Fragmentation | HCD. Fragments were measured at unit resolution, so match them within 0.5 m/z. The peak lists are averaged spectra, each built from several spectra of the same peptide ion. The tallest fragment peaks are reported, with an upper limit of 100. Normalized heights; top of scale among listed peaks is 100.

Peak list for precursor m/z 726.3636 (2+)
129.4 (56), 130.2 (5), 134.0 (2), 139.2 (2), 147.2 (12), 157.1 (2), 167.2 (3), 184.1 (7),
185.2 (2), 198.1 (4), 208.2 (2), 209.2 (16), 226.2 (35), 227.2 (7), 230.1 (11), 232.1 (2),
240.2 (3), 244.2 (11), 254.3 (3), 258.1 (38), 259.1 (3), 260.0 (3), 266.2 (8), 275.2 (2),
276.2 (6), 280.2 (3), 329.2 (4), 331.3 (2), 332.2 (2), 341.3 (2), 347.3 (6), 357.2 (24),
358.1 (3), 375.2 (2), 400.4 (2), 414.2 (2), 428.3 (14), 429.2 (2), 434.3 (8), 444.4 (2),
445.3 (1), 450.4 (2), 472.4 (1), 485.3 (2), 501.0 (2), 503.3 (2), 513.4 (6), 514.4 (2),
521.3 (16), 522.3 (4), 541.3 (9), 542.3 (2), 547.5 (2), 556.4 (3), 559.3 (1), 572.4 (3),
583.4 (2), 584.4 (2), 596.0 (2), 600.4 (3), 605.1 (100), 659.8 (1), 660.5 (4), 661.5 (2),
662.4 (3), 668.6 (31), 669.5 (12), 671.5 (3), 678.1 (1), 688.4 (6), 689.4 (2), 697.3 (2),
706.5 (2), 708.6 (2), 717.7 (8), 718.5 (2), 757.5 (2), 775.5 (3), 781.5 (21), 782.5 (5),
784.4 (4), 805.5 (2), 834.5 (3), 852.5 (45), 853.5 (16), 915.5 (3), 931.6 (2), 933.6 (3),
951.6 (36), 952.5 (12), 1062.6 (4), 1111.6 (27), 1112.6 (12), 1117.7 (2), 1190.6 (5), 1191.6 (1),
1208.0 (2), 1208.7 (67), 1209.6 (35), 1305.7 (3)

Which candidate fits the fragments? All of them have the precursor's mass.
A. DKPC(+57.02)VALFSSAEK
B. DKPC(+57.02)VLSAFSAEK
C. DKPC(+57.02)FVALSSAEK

A; DKPC(+57.02)VALFSSAEK. Ion matches (b and y): 21 for A, 18 for B and 16 for C.

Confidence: very strong, 99%
Peak labels: {"605.1": "y11 2+", "1208.7": "y11", "852.5": "y8", "951.6": "y9", "1209.6": "y11 iso1", "226.2": "b2-H2O", "668.6": "y6", "1111.6": "y10", "781.5": "y7", "853.5": "y8 iso1", "521.3": "y5", "952.5": "y9 iso1", "669.5": "y6 iso1", "147.2": "y1", "1112.6": "y10 iso1", "244.2": "b2", "434.3": "y4", "347.3": "y3", "276.2": "y2", "782.5": "y7 iso1", "1190.6": "y11-H2O", "522.3": "y5 iso1", "784.4": "b7", "329.2": "y3-H2O", "556.4": "y10 2+", "600.4": "b5", "572.4": "a5", "933.6": "y9-H2O", "834.5": "y8-H2O", "671.5": "b6", "1305.7": "b12", "931.6": "b8", "583.4": "b5-NH3", "503.3": "y5-H2O"}